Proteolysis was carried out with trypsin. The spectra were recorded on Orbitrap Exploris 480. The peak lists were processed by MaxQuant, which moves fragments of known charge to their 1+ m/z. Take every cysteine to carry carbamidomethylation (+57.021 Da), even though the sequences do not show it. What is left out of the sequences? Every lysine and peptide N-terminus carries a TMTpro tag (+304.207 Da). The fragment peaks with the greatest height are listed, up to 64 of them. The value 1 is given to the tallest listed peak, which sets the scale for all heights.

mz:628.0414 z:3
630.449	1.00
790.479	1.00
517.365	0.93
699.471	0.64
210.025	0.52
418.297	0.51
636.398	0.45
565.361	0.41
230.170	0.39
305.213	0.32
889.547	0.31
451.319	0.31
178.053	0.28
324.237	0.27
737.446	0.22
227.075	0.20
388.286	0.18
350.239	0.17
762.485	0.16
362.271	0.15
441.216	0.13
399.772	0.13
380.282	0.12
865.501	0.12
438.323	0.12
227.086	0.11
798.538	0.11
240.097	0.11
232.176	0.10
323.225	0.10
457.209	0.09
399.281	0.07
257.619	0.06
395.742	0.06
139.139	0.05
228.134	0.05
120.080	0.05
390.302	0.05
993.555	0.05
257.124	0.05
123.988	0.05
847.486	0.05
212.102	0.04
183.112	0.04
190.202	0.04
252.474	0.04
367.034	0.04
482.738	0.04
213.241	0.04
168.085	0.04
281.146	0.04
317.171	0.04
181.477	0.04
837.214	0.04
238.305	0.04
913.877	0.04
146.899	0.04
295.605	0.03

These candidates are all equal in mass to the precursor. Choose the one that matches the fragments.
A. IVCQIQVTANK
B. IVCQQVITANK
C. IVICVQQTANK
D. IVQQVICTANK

C (IVICVQQTANK). In terms of matched b and y ions, the counts are 6 for A, 6 for B, 11 for C and 6 for D.

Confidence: near certain, 99%
Interpreted peaks:
- internal-VQ, 228.134
- internal-QQ, 257.124
- tag ion, 305.213
- a1, 390.302
- b1, 418.297
- y1, 451.319
- b2, 517.365
- y2, 565.361
- b3, 630.449
- y3, 636.398
- y4, 737.446
- a4, 762.485
- b4, 790.479
- y5-H2O, 847.486
- y5, 865.501
- b5, 889.547
- y6, 993.555